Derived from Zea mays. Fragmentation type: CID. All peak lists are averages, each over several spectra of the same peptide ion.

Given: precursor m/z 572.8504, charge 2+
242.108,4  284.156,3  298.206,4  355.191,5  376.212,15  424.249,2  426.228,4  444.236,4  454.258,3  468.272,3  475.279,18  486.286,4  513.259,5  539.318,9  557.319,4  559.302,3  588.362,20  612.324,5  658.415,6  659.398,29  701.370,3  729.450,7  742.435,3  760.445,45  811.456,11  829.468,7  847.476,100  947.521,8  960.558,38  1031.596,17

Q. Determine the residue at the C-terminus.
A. Lysine, i.e. K.

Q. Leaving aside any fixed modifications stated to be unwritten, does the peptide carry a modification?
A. The answer is no.

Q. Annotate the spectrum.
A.
mz,ion
847.48,y9+
760.45,y8+
960.56,y10+
659.40,y7+
588.36,y6+
475.28,y5+
1031.60,y11+
376.21,y4+
539.32,b6-H2O+
829.47,y9-H2O+
557.32,b6+
486.29,b5+
298.21,b3+
742.44,y8-H2O+
468.27,b5-H2O+

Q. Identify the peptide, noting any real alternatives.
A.
* LAISTAIVSAAK - secure

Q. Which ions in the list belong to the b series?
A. b3, b5 and b6.

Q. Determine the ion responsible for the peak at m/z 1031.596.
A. The ion y11+ accounts for m/z 1031.596: the last 11 residues (AISTAIVSAAK), charge 1+.

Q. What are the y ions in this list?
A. y4, y5, y6, y7, y8, y9, y10 and y11.